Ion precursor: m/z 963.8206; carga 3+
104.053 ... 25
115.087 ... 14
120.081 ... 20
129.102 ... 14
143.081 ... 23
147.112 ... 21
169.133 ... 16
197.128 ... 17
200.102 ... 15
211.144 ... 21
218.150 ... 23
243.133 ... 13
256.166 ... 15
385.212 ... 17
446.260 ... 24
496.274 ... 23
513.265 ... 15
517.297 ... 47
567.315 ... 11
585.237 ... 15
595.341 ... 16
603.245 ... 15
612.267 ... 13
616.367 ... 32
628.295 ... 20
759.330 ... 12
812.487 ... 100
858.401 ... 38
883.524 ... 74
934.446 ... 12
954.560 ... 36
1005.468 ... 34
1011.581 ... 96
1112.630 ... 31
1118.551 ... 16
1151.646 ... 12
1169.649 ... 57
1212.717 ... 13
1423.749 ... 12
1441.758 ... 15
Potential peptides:
1. AALEGADMVFIAAGMGGGTGTGAAPVVAEVAK - 99%
Modified residues: none
Error: -0.4 ppm
Share of listed intensity explained: 89%
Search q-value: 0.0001
Observed mass: 2888.440 Da
Residues the ladder does not order: E4-A6, A12-M15, G16-T19, P25-V26, E29-V30
Marked peaks: 147.112 (y1); 218.150 (y2); 446.260 (y4); 517.297 (y5); 616.367 (y6); 812.487 (y8); 883.524 (y9); 954.560 (y10); 1011.581 (y11); 1112.630 (y12); 1169.649 (y13); 1441.758 (y17); 143.081 (b2); 256.166 (b3); 513.265 (b6); 628.295 (b7); 759.330 (b8); 858.401 (b9); 1005.468 (b10); 1118.551 (b11); 129.102 (y1-H2O); 1151.646 (y13-H2O); 1423.749 (y17-H2O); 115.087 (a2); 169.133 (int. PV-CO); 197.128 (int. PV); 200.102 (int. AAG); 243.133 (int. LE); 496.274 (int. PVVAE); 595.341 (int. PVVAEV); 104.053 (imm M); 120.081 (imm F)

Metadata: Sample conditions: material: cell-free expression reaction (PURE system); time: 16 h at 37 °C; extract: tryptic digest. Enzyme: trypsin. The spectra were recorded on Q Exactive.